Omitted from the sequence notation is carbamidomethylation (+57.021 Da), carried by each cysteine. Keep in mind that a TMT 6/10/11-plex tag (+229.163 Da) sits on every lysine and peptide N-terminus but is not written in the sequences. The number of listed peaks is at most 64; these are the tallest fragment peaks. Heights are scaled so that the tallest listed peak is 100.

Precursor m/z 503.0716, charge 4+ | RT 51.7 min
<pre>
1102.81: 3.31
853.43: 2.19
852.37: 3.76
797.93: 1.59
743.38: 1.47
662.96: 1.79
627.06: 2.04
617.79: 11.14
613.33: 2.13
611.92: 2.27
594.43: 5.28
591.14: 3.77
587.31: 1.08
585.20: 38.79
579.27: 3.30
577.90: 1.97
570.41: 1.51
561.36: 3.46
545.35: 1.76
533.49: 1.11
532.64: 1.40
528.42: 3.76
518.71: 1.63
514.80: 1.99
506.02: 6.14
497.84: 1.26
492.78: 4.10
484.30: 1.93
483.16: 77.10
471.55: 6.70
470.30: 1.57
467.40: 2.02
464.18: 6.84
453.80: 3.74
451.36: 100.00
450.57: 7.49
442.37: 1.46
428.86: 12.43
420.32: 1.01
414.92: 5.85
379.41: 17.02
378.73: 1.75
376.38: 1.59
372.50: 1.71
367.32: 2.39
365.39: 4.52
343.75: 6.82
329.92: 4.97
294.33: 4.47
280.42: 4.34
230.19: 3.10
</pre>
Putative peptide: KVAVAT(+79.97)PAKK
Reliability: confident
PTMs: phosphorylation on T6
Monoisotopic mass: 2008.2621 Da
Explained intensity: 45%
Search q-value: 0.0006
Protein's organism: Homo sapiens
Residues whose order the peaks leave open: A5-T6, P7-A8
Fragment assignments: 367.32 -> y2++; 451.36 -> y4++; 627.06 -> y7++; 294.33 -> b1++; 343.75 -> b2++; 379.41 -> b3++; 428.86 -> b4++; 492.78 -> y5-H3PO4++; 528.42 -> y6-H3PO4++; 617.79 -> y7-H2O++; 613.33 -> y8-H3PO4++; 506.02 -> b6-H3PO4++; 594.43 -> b7-H2O++

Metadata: The origin of the sample is Homo sapiens. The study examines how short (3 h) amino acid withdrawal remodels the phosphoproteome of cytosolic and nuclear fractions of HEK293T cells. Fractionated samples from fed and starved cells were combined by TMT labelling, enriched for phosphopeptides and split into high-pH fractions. Conditions of this sample: strain: HEK293T; material: cells; extract: phosphopeptide enrichment (Fe-NTA); fraction: 1. Digestion was done with trypsin. For these measurements the instrument was Orbitrap Fusion Lumos and fragmentation was done by CID. MS2 resolution: low (0.5 m/z tolerance).